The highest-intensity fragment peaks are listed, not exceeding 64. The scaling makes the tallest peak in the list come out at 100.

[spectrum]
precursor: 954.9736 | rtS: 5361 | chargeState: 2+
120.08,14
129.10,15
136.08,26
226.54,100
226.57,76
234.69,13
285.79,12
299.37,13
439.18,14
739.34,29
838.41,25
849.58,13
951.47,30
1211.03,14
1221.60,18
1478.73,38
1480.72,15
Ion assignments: 739.34 -> y6+; 838.41 -> y7+ +V; 951.47 -> y8+ +L; 1478.73 -> y13+; 120.08 -> Imm-F
Assignment: ETLSPAMDILVSSNFER
Chance of being right: 0.90
Modified residues: none; Calculated monoisotopic mass: 1907.9299 Da; Share of listed intensity explained: 29%; Bond coverage: 4 of 16; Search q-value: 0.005; Order not shown by the fragments: E1-S4, P5-I9, S12-R17

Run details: The material is from Fomitopsis pinicola. The peptides result from digestion with trypsin. Acquired on Orbitrap Exploris 480.